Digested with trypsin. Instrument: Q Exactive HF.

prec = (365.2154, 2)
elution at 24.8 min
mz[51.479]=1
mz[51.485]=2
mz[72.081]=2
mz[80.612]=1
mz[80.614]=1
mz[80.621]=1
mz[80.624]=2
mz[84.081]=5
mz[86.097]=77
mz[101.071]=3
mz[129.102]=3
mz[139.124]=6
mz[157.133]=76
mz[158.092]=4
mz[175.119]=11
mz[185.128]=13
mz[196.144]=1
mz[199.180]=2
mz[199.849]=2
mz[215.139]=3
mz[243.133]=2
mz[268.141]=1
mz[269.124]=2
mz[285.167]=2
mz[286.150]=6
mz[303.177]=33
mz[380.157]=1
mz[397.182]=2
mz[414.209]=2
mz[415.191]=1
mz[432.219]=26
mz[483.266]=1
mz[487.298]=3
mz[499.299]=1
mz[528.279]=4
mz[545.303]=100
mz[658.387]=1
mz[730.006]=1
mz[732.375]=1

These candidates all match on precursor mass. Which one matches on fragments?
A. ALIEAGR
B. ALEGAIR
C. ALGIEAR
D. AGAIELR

A, ALIEAGR. b and y ion matches: 6 for A, 4 for B, 4 for C and 2 for D.

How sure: 0.99
Labelled peaks: {"y1+ +R": 175.119, "y3+ +AG": 303.177, "y4+ +E": 432.219, "y5+ +I": 545.303, "y6+ +L": 658.387, "b2+ +AL": 185.128, "y1-NH3+": 158.092, "y3-H2O+": 285.167, "y3-NH3+": 286.150, "y4-H2O+": 414.209, "y4-NH3+": 415.191, "y5-NH3+": 528.279, "a2+": 157.133, "int. IE-CO": 215.139, "int. IE": 243.133, "L/I immonium": 86.097}